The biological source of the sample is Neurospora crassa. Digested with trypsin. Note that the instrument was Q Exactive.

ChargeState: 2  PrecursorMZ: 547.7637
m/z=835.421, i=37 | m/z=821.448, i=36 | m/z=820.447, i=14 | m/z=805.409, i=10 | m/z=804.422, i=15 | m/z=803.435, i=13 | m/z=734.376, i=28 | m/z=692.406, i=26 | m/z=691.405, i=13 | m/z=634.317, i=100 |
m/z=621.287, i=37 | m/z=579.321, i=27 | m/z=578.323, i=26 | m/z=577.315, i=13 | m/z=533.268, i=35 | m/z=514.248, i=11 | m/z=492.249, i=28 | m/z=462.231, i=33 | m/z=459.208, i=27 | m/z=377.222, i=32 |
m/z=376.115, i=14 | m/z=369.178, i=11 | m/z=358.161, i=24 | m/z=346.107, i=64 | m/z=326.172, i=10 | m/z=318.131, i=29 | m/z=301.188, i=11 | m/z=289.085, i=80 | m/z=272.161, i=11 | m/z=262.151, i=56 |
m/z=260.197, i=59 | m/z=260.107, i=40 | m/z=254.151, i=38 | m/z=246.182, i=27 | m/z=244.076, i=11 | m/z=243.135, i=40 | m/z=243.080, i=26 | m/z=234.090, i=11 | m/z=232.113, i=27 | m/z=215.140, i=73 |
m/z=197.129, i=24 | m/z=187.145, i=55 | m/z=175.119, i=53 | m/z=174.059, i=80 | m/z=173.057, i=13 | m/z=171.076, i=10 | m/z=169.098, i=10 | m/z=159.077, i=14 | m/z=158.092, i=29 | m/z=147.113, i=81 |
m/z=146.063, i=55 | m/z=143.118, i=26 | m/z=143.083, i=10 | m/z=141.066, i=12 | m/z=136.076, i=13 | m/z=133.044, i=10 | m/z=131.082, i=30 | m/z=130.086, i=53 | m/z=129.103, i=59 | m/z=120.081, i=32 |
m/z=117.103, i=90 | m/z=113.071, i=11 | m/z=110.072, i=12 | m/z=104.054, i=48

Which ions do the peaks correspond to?
147.11 y1 +K
246.18 y2 +V
377.22 y3 +M
492.25 y4 +D
621.29 y5 +E
734.38 y6 +I
835.42 y7 +T
260.11 b2 +VC(+57.02)
129.10 y1-H2O
130.09 y1-NH3
232.11 a2
358.16 int. IED
376.12 int. EDM
459.21 int. TIED
104.05 M immonium
133.04 C(cam) immonium

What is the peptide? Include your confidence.
VC(+57.02)TIEDMVK
Estimated confidence: secure